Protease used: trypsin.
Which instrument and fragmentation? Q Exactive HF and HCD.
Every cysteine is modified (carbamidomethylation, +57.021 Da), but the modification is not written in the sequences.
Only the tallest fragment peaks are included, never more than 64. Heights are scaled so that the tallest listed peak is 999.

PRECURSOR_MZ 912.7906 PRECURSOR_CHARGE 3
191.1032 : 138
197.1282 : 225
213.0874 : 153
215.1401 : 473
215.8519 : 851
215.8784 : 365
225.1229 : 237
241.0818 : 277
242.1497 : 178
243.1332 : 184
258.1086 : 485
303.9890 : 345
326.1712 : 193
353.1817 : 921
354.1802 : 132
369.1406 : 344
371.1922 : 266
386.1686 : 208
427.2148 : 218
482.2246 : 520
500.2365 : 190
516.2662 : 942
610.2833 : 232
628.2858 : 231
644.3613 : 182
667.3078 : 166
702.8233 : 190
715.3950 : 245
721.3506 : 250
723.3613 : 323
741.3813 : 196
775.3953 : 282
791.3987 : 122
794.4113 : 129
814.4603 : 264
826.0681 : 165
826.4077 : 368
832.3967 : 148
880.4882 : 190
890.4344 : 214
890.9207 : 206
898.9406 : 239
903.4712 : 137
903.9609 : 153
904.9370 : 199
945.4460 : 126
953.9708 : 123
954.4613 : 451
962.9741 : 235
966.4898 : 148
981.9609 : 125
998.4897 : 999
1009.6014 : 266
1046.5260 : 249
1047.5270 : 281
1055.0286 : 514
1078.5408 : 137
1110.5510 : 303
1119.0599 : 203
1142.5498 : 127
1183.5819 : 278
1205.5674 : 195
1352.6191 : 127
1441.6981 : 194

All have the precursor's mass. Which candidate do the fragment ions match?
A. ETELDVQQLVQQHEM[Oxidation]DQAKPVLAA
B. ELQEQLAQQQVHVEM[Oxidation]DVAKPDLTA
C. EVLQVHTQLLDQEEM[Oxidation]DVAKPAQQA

B, that is, ELQEQLAQQQVHVEM[Oxidation]DVAKPDLTA. Matched b and y ions per candidate: 1 for A, 19 for B and 0 for C.

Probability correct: 99%
What each peak is:
y2: 191.1032
internal PD: 213.0874
a2: 215.1401
b2-H2O: 225.1229
internal LQ: 242.1497
b2: 243.1332
internal QE: 258.1086
internal PDL: 326.1712
b3-H2O: 353.1817
b3: 371.1922
internal QEQ: 386.1686
internal PDLT: 427.2148
b4-H2O: 482.2246
b4: 500.2365
y5: 516.2662
b5-H2O: 610.2833
b5: 628.2858
y6: 644.3613
y7: 715.3950
y13 2+: 721.3506
b6-H2O: 723.3613
b6: 741.3813
b7-H2O: 794.4113
y8: 814.4603
y15-NH3 2+: 826.4077
y16-NH3 2+: 890.4344
y16 2+: 898.9406
y17-H2O 2+: 953.9708
y17-NH3 2+: 954.4613
y17 2+: 962.9741
y18-CH4SO 2+: 966.4898
y18 2+: 998.4897
y19-NH3 2+: 1046.5260
y19 2+: 1055.0286
y20-NH3 2+: 1110.5510
y20 2+: 1119.0599
y21 2+: 1183.5819
y11: 1205.5674
y13: 1441.6981